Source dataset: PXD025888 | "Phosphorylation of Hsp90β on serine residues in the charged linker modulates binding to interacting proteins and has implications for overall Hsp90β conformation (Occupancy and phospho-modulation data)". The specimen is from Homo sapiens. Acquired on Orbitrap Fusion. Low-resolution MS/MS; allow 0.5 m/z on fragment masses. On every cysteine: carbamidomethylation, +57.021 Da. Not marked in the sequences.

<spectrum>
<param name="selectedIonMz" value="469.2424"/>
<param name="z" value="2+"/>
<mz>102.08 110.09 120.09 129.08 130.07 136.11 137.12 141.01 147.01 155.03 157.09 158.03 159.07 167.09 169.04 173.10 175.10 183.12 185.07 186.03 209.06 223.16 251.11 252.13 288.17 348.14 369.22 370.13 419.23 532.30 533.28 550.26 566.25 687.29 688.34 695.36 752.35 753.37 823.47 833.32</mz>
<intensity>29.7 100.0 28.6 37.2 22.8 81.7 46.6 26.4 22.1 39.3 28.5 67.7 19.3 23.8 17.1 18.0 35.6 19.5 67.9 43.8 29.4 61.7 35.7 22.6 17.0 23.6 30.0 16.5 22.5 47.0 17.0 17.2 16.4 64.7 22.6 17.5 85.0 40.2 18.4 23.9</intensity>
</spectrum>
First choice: NAGYYALR(+10) - 0.99
Molecular formula: C36[13C]6H62N8[15N]4O12 | Backbone bonds with an ion: 6 of 7 | Residues the ladder does not order: A6-L7
Assigned peaks: 136.11 [imm(Y)]; 158.03 [a2]; 167.09 [y1-H2O]; 169.04 [b2-NH3]; 185.07 [y1]; 348.14 [y5 2+]; 369.22 [y3]; 532.30 [y4]; 533.28 [y4 isotope]; 695.36 [y5]; 752.35 [y6]; 823.47 [y7]